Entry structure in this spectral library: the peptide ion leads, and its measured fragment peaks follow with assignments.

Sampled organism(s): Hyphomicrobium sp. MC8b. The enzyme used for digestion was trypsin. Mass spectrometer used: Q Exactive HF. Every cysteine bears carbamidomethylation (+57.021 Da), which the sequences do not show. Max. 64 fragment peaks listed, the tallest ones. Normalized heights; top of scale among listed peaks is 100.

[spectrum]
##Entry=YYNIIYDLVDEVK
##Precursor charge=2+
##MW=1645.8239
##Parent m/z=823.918
119.049	4.6
120.081	14.6
129.103	12.5 <y1-18>
130.086	5.7 <y1-17>
136.076	100.0 <immonium Y>
147.113	9.0 <y1>
157.133	4.4
173.129	5.5
175.119	9.7
183.113	6.9
183.150	3.9
185.165	4.8 <int. LV-28>
200.139	25.5 <int. NI-28>
201.123	9.3 <int. DL-28>
213.159	3.6 <int. LV>
228.135	13.0 <int. NI>
229.118	6.3 <int. DL>
245.078	9.5 <int. DE>
246.181	10.3 <y2>
249.160	4.9 <int. IY-28>
261.089	3.7
277.154	4.3 <int. IY>
278.114	16.9 <int. YN>
279.096	4.0 <int. YD>
299.139	63.9 <a2>
327.134	37.8 <b2>
328.189	4.4 <int. DLV>
341.218	7.2 <int. NII>
344.143	8.6 <int. VDE>
346.176	4.4
357.214	9.4 <y3-18>
375.224	7.3 <y3>
391.198	5.8 <int. YNI>
392.182	23.5 <int. IYD>
407.193	6.4
425.201	4.2
441.177	39.7 <b3>
443.215	4.4 <int. DLVD>
457.231	3.4 <int. LVDE>
490.251	15.8 <y4>
505.266	5.6 <int. IIYD>
509.242	4.5
526.269	7.9 <a4>
554.257	5.3 <b4>
572.258	5.6
589.322	9.1 <y5>
594.812	6.5
604.326	3.4
606.280	4.0
622.327	3.7
636.251	3.5
668.346	3.3
702.406	12.1 <y6>
735.322	6.3
817.423	11.5 <y7>
878.435	5.1
880.443	3.8
980.495	26.1 <y8>
1093.579	22.6 <y9>
1206.660	6.6 <y10>
1320.687	4.6
1321.712	3.6
1325.696	5.1
1353.688	12.0
Probability: 99%

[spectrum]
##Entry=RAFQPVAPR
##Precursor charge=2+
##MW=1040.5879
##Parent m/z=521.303
73.047	7.0
84.045	10.4 <immonium Q-17>
84.081	31.2
86.097	33.3
91.058	20.6
101.072	6.4 <immonium Q>
110.071	44.7
112.087	50.4 <immonium R-17>
115.087	29.8
129.102	38.6
130.086	19.5
136.075	23.6
140.082	24.4
141.102	6.6 <int. AP-28>
147.113	10.5
149.045	11.0
157.108	20.3 <y1-18>
158.092	19.9 <y1-17>
167.055	45.5
169.053	8.9
169.097	11.2 <int. AP>
169.133	22.4
175.119	78.1 <y1>
183.124	34.2
202.083	8.3
207.112	6.4
211.118	28.7 <b2-17>
212.140	8.8
212.671	26.7
223.155	7.2
225.042	7.9
241.094	7.5
252.140	12.4 <b4^2>
255.146	78.3 <y2-17>
268.166	7.3 <int. PVA>
272.171	25.5 <y2>
299.060	63.4
300.663	8.2 <b5^2>
301.059	100.0
326.183	19.4 <y3-17>
336.198	8.2
343.209	7.6 <y3>
344.975	7.3
346.972	30.7
361.028	8.6
417.034	9.5
486.246	22.4 <b4-17>
503.271	58.5 <b4>
512.788	80.3 <prec-17^2>
539.328	54.8 <y5>
667.386	7.1 <y6>
671.398	32.3 <a6>
676.339	6.6
699.394	20.1 <b6>
725.403	8.4
737.396	9.6
742.435	51.7 <a7>
753.402	12.4 <b7-17>
770.430	60.9 <b7>
814.460	21.3 <y7>
850.481	9.3
879.634	6.7
885.496	51.0 <y8>
982.555	11.1
Probability: 99%

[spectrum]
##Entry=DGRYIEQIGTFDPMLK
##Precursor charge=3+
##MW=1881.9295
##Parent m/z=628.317
130.086	15.1 <y1-17>
136.076	19.9 <immonium Y>
141.066	6.7 <int. GT-18>
147.112	21.7 <y1>
153.102	12.6
155.081	4.4
159.076	15.6 <int. GT>
159.091	4.3
173.092	4.5
175.119	21.2
183.112	4.7
187.072	21.1
201.106	12.8 <int. PM-28>
201.124	4.0
212.102	4.4
221.129	4.5
226.119	4.1
229.100	31.3 <int. PM>
240.097	12.5 <int. EQ-18>
242.186	5.2 <y2-18>
249.159	5.0
258.107	21.5 <int. EQ>
260.197	26.4 <y2>
263.102	4.0 <int. FD>
272.171	14.3
283.141	3.8
285.156	4.5
289.158	21.9
310.176	11.3
312.129	5.4 <b3-17>
329.156	14.0 <b3>
332.196	6.5
342.144	4.7
342.184	19.4 <int. PML>
353.679	5.5
391.240	6.3 <y3>
403.158	5.1
409.195	6.4
423.262	4.2
488.290	100.0 <y4>
490.286	5.3
492.217	14.3 <b4>
494.297	6.4
504.281	5.8
577.309	17.9 <a5>
603.322	10.1 <y5>
605.305	27.9 <b5>
607.374	5.3
619.318	5.1
706.348	13.2 <a6>
733.361	4.1 <y6-17>
734.345	74.8 <b6>
744.343	4.5
747.374	11.1
748.391	12.7
750.386	6.0 <y6>
751.378	13.5
825.491	8.4
834.411	18.3 <y7-17>
851.443	5.8 <y7>
862.405	75.2 <b7>
890.440	11.4 <y8-18>
908.452	22.5 <y8>
947.491	5.7
Probability: 99%

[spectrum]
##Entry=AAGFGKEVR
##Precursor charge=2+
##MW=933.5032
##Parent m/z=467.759
70.066	22.1
72.081	18.6 <immonium V>
74.061	6.7
84.045	14.7 <immonium E-18>
84.081	37.3 <immonium K-17>
86.097	7.3
101.071	19.4 <int. AG-28>
102.232	4.6
104.053	4.7
110.072	9.0
112.088	6.0 <immonium R-17>
115.087	74.0 <a2>
120.081	98.1 <immonium F>
127.087	9.3
129.066	4.5 <int. AG>
129.102	51.1
136.076	34.7
143.081	63.5 <b2>
158.092	15.2 <y1-17>
173.128	16.9
175.118	59.2 <y1>
177.102	57.2 <int. GF-28>
186.124	16.1 <int. GK>
193.097	16.0
200.103	20.6 <b3>
205.097	8.0 <int. GF>
212.615	20.9
274.187	67.6 <y2>
294.676	17.4 <y5^2>
319.176	5.2
368.210	20.7 <y6^2>
385.214	4.8
396.721	31.2 <y7^2>
403.230	22.2 <y3>
432.242	22.8 <y8^2>
531.324	8.6 <y4>
571.317	6.0 <y5-17>
588.345	100.0 <y5>
735.411	6.0 <y6>
792.438	30.5 <y7>
Probability: 99%

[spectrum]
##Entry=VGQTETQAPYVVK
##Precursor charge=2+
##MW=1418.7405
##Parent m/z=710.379
101.071	71.0 <immonium Q>
129.102	35.3 <a2>
130.086	20.8 <y1-17>
147.113	40.2 <y1>
157.097	21.7 <b2>
168.970	4.8
169.061	10.0
174.124	17.6
185.091	8.1
186.087	32.1 <int. GQ>
212.103	19.8 <int. QT-18>
213.086	23.5 <int. TE-18>
213.777	15.9
230.113	23.4 <int. QT>
231.098	10.1 <int. TE>
233.127	15.3 <int. PY-28>
246.181	39.3 <y2>
257.161	5.2 <a3>
261.124	39.4 <int. PY>
269.125	15.7 <int. GQT-18>
270.107	9.2
285.155	23.8 <b3>
287.136	8.6 <int. GQT>
301.149	7.5 <int. TQA>
341.144	9.5
345.248	10.0 <y3>
360.192	45.1 <int. PYV>
431.225	7.9 <int. APYV>
459.258	10.1 <int. PYVV>
513.234	5.4
559.287	6.7
605.367	100.0 <y5>
660.334	5.2
676.402	49.2 <y6>
787.432	16.7 <y7-17>
804.462	9.0 <y7>
905.505	40.0 <y8>
1034.544	21.5 <y9>
1135.589	27.8 <y10>
Probability: 99%

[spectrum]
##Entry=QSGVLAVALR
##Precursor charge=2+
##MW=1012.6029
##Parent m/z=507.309
72.081	69.5 <immonium V>
83.061	11.1
84.045	24.7 <immonium Q-17>
84.081	8.4
86.097	100.0 <immonium L/I>
86.103	3.9
101.071	21.4 <a1>
105.066	4.6
120.081	4.3
126.055	11.9
129.066	3.8
129.102	48.7
143.118	3.1 <int. AV-28>
157.134	20.5 <int. LA-28>
158.092	11.7 <y1-17>
170.092	28.9
171.076	17.0
171.113	4.5 <int. AV>
175.119	56.8 <y1>
178.053	13.2
181.060	7.6
185.128	21.3 <int. LA>
185.166	7.7 <int. VL-28>
188.103	12.9 <a2>
198.087	29.8 <b2-18>
199.071	6.8 <b2-17>
200.139	8.9
210.025	19.8
213.051	9.7
213.159	4.1 <int. VL>
216.098	19.6 <b2>
216.135	3.6
237.098	4.6
242.150	12.9 <int. AVA>
244.129	4.5 <int. SGV>
255.108	17.5 <b3-18>
256.089	3.9 <b3-17>
271.176	17.1 <y2-17>
273.119	4.6 <b3>
284.198	8.5 <int. VLA>
288.202	3.6 <y2>
309.155	4.4
315.166	4.7
326.183	19.2
327.165	49.7
341.218	8.1 <int. GVLA>
342.213	12.2 <y3-17>
354.176	11.7 <b4-18>
355.158	20.4 <b4-17>
355.234	4.8 <int. LAVA>
359.240	21.5 <y3>
458.308	39.2 <y4>
489.295	4.6
498.302	23.9 <prec-18^2>
512.322	3.5 <y5-17>
529.344	85.4 <y5>
529.427	3.8
538.298	3.9 <b6-18>
625.394	3.2
637.366	3.7 <b7-18>
642.429	98.2 <y6>
741.503	10.8 <y7>
798.519	50.7 <y8>
885.551	19.5 <y9>
Probability: 99%